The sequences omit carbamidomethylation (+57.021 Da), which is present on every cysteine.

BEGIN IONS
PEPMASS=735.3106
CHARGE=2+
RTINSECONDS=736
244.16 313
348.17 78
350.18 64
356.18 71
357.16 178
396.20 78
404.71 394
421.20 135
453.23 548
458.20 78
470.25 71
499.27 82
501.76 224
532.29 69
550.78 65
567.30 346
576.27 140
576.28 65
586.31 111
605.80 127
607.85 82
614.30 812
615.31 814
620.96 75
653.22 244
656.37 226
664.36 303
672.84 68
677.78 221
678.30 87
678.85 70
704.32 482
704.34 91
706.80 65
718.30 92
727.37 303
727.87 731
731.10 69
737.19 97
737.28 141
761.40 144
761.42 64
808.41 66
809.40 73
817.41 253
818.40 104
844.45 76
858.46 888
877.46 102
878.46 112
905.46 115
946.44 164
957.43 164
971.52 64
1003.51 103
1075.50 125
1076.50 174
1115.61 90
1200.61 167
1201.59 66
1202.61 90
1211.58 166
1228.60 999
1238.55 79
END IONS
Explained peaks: y5 576.27, y6 +Q 704.32, y7 +I 817.41, y8 +E 946.44, y9 +E 1075.50, y10 +Y 1238.55, b5 653.22
Best hit: ACYEEIQSQADR (fairly confident, 90%)
Molecular formula: C59H92N18O24S | Backbone bonds with an ion: 6 of 11 | Measured neutral mass: 1468.607 Da | Specificity: one end was not made by the enzyme | Order not fixed by the main ion series: A1-C2, S8-R12

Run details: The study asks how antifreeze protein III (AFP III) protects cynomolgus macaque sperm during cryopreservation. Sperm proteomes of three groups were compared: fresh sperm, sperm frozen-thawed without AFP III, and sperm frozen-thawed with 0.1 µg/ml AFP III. Conditions of this sample: organism: Macaca fascicularis; material: sperm. Proteins were proteolysed with trypsin. Mass spectrometer used: timsTOF Pro.